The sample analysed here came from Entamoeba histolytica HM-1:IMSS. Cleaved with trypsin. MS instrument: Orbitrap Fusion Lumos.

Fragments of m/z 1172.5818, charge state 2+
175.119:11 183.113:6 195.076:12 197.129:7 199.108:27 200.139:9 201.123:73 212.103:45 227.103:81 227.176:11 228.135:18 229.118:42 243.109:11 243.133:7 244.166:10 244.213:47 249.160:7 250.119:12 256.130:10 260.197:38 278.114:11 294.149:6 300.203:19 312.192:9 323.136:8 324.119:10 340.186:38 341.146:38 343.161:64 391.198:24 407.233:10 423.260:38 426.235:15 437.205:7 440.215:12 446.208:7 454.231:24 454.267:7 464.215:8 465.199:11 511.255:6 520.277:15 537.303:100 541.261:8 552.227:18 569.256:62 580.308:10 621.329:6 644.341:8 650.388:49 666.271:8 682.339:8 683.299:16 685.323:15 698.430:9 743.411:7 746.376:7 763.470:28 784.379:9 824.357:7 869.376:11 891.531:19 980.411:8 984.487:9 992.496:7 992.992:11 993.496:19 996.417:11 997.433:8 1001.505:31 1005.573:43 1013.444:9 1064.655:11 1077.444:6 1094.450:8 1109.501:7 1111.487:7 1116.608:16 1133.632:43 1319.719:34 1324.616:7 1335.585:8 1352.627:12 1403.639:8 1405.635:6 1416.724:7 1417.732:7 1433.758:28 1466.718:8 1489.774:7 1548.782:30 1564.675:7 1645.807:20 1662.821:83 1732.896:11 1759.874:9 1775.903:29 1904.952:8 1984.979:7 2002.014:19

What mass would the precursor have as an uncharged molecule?
Computed: 2343.149 Da. Method: (m/z − 1.00728) × 2.

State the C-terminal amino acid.
That is lysine (K).

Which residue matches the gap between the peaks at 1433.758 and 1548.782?
The observed gap, 115.024, agrees with the residue mass of aspartate (D), 115.027.

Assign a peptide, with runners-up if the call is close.
DINPEINDNWQNQLINYIK (99%)

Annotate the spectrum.
199.108 int(PE-CO), 200.139 int(IN-CO), 201.123 a2, 212.103 int(NP), 227.103 int(PE), 227.176 int(LI), 228.135 int(IN), 229.118 b2, 243.109 int(QN), 243.133 int(EI), 250.119 int(NY-CO), 260.197 y2, 278.114 int(NY), 323.136 int(NPE-H2O), 340.186 int(PEI), 341.146 int(NPE), 343.161 b3, 391.198 int(INY), 423.260 y3, 440.215 b4, 454.231 int(INPE), 520.277 y4-NH3, 537.303 y4, 541.261 a5, 552.227 b5-NH3, 569.256 b5, 650.388 y5, 682.339 b6, 683.299 int(PEINDN), 763.470 y6, 891.531 y7, 992.496 y16-H2O^2, 992.992 y16-NH3^2, 993.496 y16-NH3^2 M+1, 1001.505 y16^2, 1005.573 y8, 1116.608 y9-NH3, 1133.632 y9, 1319.719 y10, 1416.724 y11-NH3, 1417.732 y11-NH3 M+1, 1433.758 y11, 1548.782 y12, 1564.675 b13-NH3, 1645.807 y13-NH3, 1662.821 y13, 1775.903 y14, 1904.952 y15, 1984.979 y16-NH3, 2002.014 y16

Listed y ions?
y2, y3, y4, y5, y6, y7, y8, y9, y10, y11, y12, y13, y14, y15 and y16.